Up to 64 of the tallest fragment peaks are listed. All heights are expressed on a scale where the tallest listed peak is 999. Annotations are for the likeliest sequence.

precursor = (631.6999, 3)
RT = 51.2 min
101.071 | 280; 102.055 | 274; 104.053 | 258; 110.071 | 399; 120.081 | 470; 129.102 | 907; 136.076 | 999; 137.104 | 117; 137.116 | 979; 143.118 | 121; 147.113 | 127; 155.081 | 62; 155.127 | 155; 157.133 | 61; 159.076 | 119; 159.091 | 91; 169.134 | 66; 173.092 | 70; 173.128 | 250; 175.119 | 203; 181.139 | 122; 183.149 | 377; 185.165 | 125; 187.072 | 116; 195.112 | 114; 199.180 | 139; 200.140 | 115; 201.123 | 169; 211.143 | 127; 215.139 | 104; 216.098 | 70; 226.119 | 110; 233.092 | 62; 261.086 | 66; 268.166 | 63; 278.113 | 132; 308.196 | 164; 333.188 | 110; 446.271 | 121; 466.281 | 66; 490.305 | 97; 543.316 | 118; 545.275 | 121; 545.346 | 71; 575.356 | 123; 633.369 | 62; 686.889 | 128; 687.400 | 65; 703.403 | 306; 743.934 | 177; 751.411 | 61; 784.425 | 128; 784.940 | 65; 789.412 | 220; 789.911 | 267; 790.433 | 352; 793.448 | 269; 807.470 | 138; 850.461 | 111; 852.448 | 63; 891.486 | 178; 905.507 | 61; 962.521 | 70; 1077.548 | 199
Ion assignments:
| m/z | ion |
|---|---|
| 175.119 | y1 |
| 195.112 | b2 |
| 268.166 | PVA internal |
| 308.196 | b3 |
| 333.188 | y3 |
| 446.271 | y4 |
| 466.281 | b9(2+) |
| 543.316 | b11-H2O(2+) |
| 545.346 | y5 |
| 575.356 | b6 |
| 703.403 | y7 |
| 784.940 | y16-NH3(2+) |
| 790.433 | y8 |
| 793.448 | y16(2+) |
| 807.470 | b17-H2O(2+) |
| 891.486 | y9 |
| 962.521 | y10 |
| 1077.548 | y11 |
Putative peptide: PPIPVAKIDATSASVLASR
Confidence in the match: 0.99
Mods: none; Error: +2.5 ppm; Bond coverage: 12 of 18; From protein: Protein disulfide-isomerase A4 (PDIA4, P13667); Observed mass: 1892.078 Da; Residues the ladder does not order: P4-A6, K7-I8, A13-S14, A17-S18

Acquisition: Sample organism: Homo sapiens. Experimental condition: strain: MCF-7; material: cell lysate; method: SILAC, Q Exactive; silac pair: MCF-7 vs MCF-7 control. Fragmentation by HCD.